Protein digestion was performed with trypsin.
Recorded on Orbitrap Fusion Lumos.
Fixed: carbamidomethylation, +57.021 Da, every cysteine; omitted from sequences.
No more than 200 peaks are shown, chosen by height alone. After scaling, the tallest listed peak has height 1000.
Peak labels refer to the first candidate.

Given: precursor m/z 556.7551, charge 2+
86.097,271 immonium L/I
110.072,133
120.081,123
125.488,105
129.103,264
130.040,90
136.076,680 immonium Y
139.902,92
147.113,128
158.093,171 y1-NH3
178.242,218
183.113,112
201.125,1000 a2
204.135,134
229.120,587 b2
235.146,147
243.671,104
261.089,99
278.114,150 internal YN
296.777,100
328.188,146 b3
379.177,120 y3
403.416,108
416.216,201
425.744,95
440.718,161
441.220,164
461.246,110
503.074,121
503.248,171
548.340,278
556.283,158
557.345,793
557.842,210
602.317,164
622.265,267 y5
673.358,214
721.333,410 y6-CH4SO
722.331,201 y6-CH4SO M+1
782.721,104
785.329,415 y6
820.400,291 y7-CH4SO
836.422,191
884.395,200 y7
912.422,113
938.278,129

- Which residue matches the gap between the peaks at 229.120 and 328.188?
  They sit 99.068 apart, and that matches valine (V) (residue mass 99.068).

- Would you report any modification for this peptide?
  Yes, the peptide is modified: oxidation on M8.

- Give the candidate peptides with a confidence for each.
  DIVYNEGM(ox)R - 0.99

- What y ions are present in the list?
  y3, y5, y6 and y7.

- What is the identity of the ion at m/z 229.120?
  m/z 229.120 is due to b2, that is, the first 2 residues (DI), charge 1+.